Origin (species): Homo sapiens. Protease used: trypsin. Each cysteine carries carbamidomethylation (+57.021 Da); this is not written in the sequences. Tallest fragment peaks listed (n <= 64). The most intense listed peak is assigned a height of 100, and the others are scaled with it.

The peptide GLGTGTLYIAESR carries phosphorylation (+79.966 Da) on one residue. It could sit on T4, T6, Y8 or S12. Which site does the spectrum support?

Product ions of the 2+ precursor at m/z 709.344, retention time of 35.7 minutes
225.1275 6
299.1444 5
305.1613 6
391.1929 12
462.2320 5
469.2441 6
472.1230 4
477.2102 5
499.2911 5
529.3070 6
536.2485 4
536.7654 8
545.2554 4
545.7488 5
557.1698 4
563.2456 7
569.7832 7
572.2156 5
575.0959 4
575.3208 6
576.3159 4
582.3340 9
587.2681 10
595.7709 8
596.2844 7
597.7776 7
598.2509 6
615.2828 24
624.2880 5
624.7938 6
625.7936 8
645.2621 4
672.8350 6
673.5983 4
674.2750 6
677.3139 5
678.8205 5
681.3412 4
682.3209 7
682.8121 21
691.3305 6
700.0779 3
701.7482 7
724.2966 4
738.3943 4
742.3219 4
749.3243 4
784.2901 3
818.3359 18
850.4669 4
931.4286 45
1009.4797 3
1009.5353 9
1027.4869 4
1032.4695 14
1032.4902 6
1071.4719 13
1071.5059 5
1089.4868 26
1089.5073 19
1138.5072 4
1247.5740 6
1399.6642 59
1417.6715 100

There is a fit between y6 at 818.3359 and y7 at 931.4286 and Y8, and none between y6 at 818.3359 and y7 at 931.4286 and T6. Looking at y6 at 818.3359, y7 at 931.4286 and y9 at 1089.5073, the match is with Y8, not with T4. Compatible with y3 at 391.1929, y4 at 462.2320 and y5 at 575.3208: Y8. Not compatible: S12. Assigned site Y8: GLGTGTLY[Phospho]IAESR.

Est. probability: 99%
Peak labels:
- y3, 391.1929
- y4, 462.2320
- y5, 575.3208
- y6, 818.3359
- y7, 931.4286
- y8, 1032.4695
- y9, 1089.5073
- y9++, 545.2554
- y10++, 595.7709
- y11, 1247.5740
- y11++, 624.2880
- b10, 1027.4869
- y9-H2O, 1071.4719
- y9-H2O++, 536.2485
- y10-NH3++, 587.2681
- y11-H2O++, 615.2828
- b6-H2O, 469.2441
- b7-H2O, 582.3340
- b10-H2O, 1009.4797
- b11-H2O, 1138.5072
- prec, 1417.6715
- y11++ 13C, 624.7938